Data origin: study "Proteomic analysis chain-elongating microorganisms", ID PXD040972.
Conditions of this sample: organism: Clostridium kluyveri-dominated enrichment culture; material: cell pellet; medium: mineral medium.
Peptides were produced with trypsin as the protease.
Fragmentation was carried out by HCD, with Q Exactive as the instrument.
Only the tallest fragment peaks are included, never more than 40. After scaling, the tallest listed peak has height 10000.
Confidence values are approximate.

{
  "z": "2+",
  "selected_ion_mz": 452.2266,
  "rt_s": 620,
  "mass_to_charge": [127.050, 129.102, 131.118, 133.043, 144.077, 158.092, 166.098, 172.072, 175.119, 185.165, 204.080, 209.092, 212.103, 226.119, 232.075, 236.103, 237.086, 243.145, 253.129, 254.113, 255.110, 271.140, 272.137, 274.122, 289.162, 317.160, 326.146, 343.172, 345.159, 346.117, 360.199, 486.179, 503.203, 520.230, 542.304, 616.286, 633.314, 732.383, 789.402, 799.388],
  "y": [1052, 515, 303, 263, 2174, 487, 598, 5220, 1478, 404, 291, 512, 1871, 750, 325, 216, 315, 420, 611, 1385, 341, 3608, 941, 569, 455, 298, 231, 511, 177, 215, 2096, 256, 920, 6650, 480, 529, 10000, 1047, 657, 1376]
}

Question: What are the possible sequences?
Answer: NGVIC(cam)ANR [99%]

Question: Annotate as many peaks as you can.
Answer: 633.314 is y5 | 520.230 is y4 | 172.072 is b2 | 271.140 is b3 | 144.077 is a2 | 360.199 is y3 | 175.119 is y1 | 254.113 is b3-NH3 | 732.383 is y6 | 272.137 is y2-NH3 | 503.203 is y4-NH3 | 789.402 is y7 | 253.129 is b3-H2O | 274.122 is internal IC(cam) | 616.286 is y5-NH3 | 343.172 is y3-NH3 | 158.092 is y1-NH3 | 289.162 is y2 | 243.145 is a3 | 232.075 is internal C(cam)A | 317.160 is y5^2+ | 204.080 is internal C(cam)A-CO | 133.043 is immonium C(cam) | 346.117 is internal C(cam)AN | 345.159 is internal IC(cam)A

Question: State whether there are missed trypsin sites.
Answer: Count: 0.

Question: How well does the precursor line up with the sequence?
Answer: The m/z calculates to 452.2269, so the error is -0.6 ppm.

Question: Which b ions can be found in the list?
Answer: b2 and b3.

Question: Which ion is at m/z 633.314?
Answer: m/z 633.314 is due to y5, that is, the last 5 residues (ICANR), charge 1+.